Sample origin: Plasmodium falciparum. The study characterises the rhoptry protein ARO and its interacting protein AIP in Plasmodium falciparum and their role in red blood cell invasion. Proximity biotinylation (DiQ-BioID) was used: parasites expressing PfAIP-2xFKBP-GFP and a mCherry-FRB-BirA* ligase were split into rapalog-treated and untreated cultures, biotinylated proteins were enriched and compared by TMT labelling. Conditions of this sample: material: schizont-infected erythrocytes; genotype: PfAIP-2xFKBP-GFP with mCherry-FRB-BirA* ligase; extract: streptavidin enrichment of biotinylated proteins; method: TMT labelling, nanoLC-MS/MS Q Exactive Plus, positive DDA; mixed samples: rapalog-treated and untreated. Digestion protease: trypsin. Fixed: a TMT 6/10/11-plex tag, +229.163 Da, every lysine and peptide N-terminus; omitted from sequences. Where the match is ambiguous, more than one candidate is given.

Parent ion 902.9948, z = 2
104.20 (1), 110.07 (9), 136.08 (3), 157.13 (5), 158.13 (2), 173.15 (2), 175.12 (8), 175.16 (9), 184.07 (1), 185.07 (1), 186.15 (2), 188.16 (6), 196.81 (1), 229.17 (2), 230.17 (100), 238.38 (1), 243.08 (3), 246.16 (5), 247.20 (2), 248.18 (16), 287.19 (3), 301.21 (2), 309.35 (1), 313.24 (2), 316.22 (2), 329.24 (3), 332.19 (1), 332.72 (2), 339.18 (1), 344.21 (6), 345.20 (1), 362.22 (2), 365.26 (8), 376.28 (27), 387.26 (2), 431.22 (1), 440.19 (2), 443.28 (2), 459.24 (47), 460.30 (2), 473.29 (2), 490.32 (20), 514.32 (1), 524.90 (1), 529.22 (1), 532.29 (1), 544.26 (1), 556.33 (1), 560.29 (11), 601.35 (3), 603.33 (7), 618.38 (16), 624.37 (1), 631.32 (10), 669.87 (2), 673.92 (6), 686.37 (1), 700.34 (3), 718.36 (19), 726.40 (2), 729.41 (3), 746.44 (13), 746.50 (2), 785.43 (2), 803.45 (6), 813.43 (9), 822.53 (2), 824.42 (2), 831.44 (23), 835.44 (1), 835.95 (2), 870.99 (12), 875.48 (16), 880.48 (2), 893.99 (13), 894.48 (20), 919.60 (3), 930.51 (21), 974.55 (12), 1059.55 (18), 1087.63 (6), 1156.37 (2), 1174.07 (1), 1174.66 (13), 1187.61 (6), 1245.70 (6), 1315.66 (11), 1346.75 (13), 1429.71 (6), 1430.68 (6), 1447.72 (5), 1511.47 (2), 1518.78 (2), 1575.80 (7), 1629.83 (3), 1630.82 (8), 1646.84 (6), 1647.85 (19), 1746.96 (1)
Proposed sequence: GGDTASLVEQQNK (confidence 0.99)
Modified residues: only the fixed ones; Elemental formula: C70[13C]8H131N19[15N]2O27; Calculated mass: 1803.9732 Da; Error: +1.0 ppm; Matched intensity: 69%; Bonds covered: 12 of 12; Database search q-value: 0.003; Protein: Phosphoglycerate kinase (PGK, P27362); Species: Plasmodium falciparum; Observed mass: 1803.975 Da; Termini: one end was not made by the enzyme; Stretches of unproven order: none
Ions assigned:
ion	m/z
y(1)	376.28
y(2)	490.32
y(3)	618.38
y(4)	746.44
y(5)	875.48
y(6)	974.55
y(7)	1087.63
y(8)	1174.66
y(9)	1245.70
y(10)	1346.75
y(12)	1518.78
b(1)	287.19
b(2)	344.21
b(3)	459.24
b(4)	560.29
b(5)	631.32
b(6)	718.36
b(7)	831.44
b(8)	930.51
b(9)	1059.55
b(10)	1187.61
b(11)	1315.66
b(12)	1429.71
y(2)-17	473.29
y(3)-17	601.35
y(4)-17	729.41
b(6)-18	700.34
b(7)-18	813.43
a(2)	316.22
a(4)	532.29
a(5)	603.33
a(7)	803.45
precursor-18^2+	893.99
precursor-17^2+	894.48
tag ion	230.17